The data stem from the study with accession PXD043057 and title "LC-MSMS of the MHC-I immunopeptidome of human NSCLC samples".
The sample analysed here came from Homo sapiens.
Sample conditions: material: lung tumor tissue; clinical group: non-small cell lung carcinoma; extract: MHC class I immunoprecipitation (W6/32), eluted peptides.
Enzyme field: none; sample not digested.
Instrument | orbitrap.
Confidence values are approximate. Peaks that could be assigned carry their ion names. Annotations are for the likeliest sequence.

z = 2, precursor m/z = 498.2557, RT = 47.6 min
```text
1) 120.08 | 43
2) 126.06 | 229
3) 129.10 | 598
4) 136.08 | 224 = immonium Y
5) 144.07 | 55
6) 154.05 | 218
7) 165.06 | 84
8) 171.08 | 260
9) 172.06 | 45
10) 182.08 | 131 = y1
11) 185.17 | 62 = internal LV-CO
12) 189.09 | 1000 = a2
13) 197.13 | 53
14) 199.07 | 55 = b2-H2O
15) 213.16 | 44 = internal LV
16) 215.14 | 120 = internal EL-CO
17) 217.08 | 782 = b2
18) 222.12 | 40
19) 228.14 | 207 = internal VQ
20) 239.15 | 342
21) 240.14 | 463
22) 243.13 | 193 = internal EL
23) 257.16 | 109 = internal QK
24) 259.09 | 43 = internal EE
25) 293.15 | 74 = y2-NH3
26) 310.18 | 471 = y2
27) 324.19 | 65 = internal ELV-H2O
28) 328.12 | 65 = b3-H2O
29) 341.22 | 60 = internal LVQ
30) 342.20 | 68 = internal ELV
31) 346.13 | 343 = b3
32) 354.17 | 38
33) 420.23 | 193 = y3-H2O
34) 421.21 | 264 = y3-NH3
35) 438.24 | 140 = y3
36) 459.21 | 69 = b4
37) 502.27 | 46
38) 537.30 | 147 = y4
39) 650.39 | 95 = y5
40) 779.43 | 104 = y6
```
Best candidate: SEELVQKY
P(correct): 0.99
Alternative assignments: none
Modified residues: none
Chemical formula: C44H70N10O16
Calculated mass: 994.4971 Da
Precursor mass error: -0.3 ppm
Bond coverage: 6 of 7
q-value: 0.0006
Source protein: Reticulon-4 (RTN4, Q9NQC3)
Position in protein: 1084-1091